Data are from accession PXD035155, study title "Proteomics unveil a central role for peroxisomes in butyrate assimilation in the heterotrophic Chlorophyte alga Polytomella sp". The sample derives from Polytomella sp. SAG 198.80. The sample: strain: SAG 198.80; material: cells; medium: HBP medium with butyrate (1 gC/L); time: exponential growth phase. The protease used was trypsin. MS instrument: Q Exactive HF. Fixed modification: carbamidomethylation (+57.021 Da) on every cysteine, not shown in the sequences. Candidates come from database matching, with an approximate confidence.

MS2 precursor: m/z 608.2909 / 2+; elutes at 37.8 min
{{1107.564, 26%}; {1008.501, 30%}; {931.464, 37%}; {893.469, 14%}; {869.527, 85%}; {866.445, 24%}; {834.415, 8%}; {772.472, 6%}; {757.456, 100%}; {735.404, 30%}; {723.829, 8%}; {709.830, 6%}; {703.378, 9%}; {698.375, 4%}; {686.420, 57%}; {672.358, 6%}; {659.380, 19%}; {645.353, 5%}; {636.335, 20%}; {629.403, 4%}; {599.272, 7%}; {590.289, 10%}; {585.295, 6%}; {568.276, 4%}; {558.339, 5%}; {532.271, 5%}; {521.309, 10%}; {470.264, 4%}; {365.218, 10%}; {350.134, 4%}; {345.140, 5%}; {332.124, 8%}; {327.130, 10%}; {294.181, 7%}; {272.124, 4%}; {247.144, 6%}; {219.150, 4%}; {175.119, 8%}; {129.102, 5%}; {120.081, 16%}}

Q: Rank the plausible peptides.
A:
1) DSFMVDGVAFK (confident, 99%)

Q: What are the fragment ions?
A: 294.18 y2; 365.22 y3; 521.31 y5; 636.34 y6; 735.40 y7; 866.45 y8; 350.13 b3; 129.10 y1-H2O; 332.12 b3-H2O; 272.12 internal-VDG; 120.08 imm. F
Probably mixed in: VFVPLTVGGGIR/2 at m/z 607.86, with 175.12 y1; 247.14 b2; 558.34 y6; 659.38 y7; 772.47 y8; 869.53 y9